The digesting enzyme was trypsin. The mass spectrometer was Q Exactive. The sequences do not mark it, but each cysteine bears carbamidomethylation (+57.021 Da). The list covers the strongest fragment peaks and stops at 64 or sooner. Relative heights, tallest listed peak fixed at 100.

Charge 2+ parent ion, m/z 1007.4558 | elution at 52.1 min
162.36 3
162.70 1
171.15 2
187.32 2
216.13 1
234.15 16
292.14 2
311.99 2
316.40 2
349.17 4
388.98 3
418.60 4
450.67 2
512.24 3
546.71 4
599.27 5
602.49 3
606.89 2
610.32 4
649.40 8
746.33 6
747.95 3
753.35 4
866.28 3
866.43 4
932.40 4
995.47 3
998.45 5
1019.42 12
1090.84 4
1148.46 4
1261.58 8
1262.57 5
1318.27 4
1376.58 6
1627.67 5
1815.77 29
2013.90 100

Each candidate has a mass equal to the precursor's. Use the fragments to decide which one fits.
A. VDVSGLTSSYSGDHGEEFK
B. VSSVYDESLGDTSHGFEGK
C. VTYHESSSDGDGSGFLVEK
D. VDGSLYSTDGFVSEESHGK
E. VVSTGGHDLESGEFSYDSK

Answer: E (VVSTGGHDLESGEFSYDSK). b and y ions that find a matching peak: 1 for A, 0 for B, 0 for C, 0 for D and 15 for E.

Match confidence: almost certain
Interpreted peaks:
a2	171.15
y2-H2O	216.13
y2	234.15
y3	349.17
y4	512.24
y5	599.27
y6	746.33
b8	753.35
b9	866.43
y8	932.40
b10	995.47
p-H2O++	998.45
y9	1019.42
y10	1148.46
y11	1261.58
y12	1376.58
y15	1627.67
y17	1815.77
p	2013.90